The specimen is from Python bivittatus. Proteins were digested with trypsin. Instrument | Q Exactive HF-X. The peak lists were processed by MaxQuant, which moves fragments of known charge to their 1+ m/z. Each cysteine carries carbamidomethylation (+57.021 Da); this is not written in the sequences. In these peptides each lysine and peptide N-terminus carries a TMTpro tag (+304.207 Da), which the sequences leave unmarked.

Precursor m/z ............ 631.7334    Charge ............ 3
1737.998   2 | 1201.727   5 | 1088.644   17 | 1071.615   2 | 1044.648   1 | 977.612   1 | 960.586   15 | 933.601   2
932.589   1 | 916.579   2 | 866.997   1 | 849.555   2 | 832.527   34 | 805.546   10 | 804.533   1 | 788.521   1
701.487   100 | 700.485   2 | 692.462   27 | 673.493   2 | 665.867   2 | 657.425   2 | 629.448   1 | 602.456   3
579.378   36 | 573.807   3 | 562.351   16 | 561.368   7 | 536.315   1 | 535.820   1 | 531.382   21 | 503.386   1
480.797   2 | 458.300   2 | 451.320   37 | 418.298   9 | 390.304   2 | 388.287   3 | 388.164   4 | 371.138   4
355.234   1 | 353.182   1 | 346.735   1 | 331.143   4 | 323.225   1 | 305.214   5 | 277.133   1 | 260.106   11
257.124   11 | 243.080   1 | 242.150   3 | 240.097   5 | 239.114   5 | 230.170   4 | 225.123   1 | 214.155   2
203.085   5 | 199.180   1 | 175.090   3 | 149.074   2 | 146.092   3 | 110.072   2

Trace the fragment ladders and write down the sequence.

The precursor sits at m/z 631.7334 with charge 3+, so the neutral mass is 1892.178 Da.

y series, reading in from the C-terminus, initial value water plus a proton (19.018):
y1 451.320: +432.302 = K(+304.21)
y2 579.378: +128.058 = Q
y3 692.462: +113.084 = L/I
y4 805.546: +113.084 = L/I
y5 933.601: +128.055 = Q
The whole peptide (MH+) lies 959.58 above the last y ion, matching residues not identified by this step

b-ion series, N-terminus onward, starting at 1.007 (a proton):
b1 418.298: +417.291 = L/I with the terminal +304.21
b2 531.382: +113.084 = L/I
b4 701.487: +170.105 = a gap (could be A + V, or G + L/I, in either order)
b5 832.527: +131.040 = M
b6 960.586: +128.059 = Q
b7 1088.644: +128.058 = Q
b8 1201.727: +113.083 = L/I
From the final b ion to the whole peptide (MH+ minus water): 673.45 = residues not identified by this step

What the steps support is LL[gap 170.105]MQQLLQK; they leave the rest open. Read L as L or I.

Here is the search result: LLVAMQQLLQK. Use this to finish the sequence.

The gap of 170.105 is VA, calculated 170.106.
Peptide mass: 1892.178 Da (calculated).

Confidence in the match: 0.99
Ions assigned: 451.320 y1 | 579.378 y2 | 692.462 y3 | 346.735 y3^2 | 805.546 y4 | 933.601 y5 | 418.298 b1 | 531.382 b2 | 701.487 b4 | 832.527 b5 | 960.586 b6 | 1088.644 b7 | 1201.727 b8 | 561.368 y2-18 | 562.351 y2-17 | 788.521 y4-17 | 916.579 y5-17 | 1071.615 b7-17 | 390.304 a1 | 503.386 a2 | 602.456 a3 | 673.493 a4 | 804.533 a5 | 932.589 a6 | 175.090 AM-28 internal | 203.085 AM internal | 214.155 QL-28 internal | 242.150 QL internal | 257.124 QQ internal | 260.106 MQ internal | 331.143 AMQ internal | 355.234 QLL internal | 388.164 MQQ internal | 305.214 tag ion